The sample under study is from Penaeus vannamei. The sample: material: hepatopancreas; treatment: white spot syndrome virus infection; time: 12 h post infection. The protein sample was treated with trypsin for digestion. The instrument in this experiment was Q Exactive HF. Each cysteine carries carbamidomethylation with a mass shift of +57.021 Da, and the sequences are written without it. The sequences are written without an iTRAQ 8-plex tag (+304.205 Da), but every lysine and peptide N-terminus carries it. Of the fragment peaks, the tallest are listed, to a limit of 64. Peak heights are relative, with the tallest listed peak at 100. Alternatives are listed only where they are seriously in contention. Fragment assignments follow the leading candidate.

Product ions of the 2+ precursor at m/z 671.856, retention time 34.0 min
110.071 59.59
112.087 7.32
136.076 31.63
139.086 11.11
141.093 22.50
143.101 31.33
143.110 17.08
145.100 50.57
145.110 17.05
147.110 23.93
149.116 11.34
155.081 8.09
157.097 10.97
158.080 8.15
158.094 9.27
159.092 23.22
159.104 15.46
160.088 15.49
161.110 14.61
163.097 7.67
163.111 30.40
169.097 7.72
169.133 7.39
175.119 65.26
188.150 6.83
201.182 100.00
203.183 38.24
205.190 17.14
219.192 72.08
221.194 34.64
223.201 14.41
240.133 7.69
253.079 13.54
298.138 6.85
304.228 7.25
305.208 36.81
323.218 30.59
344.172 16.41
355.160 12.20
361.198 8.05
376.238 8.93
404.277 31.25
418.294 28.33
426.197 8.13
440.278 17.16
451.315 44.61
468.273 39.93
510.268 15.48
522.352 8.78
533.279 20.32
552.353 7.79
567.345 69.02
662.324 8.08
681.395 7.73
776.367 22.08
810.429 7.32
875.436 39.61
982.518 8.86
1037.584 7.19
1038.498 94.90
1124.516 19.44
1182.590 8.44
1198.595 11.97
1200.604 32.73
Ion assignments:
ion	m/z
y1	175.119
y2	361.198
y4	533.279
y5	662.324
y6	776.367
y7	875.436
b1	468.273
b2	567.345
b4	810.429
b6	982.518
y1-NH3	158.094
y2-NH3	344.172
a1	440.278
Imm-R-NH3	112.087
Imm-Y	136.076
Imm-W	159.092
Likeliest peptide: YVNETAWR (99%)
PTMs: only the fixed ones
Chemical formula: C54[13C]7H91N16[15N]O17
Monoisotopic mass: 1341.6984 Da
Share of listed intensity explained: 26%
Bonds covered: 6 of 7
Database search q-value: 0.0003
Organism: Penaeus vannamei